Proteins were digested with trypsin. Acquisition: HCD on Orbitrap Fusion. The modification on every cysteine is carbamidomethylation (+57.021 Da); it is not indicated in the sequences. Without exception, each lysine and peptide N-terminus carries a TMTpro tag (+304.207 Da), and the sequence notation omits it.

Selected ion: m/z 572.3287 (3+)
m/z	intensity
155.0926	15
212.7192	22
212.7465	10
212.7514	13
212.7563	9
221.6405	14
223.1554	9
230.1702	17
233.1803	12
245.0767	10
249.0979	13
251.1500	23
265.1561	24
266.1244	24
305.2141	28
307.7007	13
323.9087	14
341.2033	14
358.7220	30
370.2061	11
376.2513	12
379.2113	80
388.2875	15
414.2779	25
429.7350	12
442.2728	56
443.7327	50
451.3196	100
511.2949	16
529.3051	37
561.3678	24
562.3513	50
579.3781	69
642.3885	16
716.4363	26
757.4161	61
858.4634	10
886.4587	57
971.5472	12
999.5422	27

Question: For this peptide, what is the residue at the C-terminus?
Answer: K = lysine.

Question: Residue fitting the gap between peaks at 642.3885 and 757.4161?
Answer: The residue matching the gap of 115.0276 is aspartate (D), residue mass 115.0269.

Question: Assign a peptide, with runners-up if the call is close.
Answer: HSIDELHQK
Confidence: very strong

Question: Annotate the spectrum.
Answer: 451.3196 is y(1), 379.2113 is b(4)^2+, 579.3781 is y(2), 757.4161 is b(4), 886.4587 is b(5), 442.2728 is b(1), 562.3513 is y(2)-17, 443.7327 is b(5)^2+, 529.3051 is b(2), 358.7220 is y(3)^2+, 305.2141 is whole tag, 999.5422 is b(6), 716.4363 is y(3), 414.2779 is a(1), 266.1244 is internal HQ, 265.1561 is b(2)^2+, 561.3678 is y(2)-18, 251.1500 is internal LH, 511.2949 is b(2)-18, 642.3885 is b(3), 221.6405 is b(1)^2+, 971.5472 is a(6), 370.2061 is b(4)-18^2+, 858.4634 is a(5), 245.0767 is internal DE, 223.1554 is internal LH-28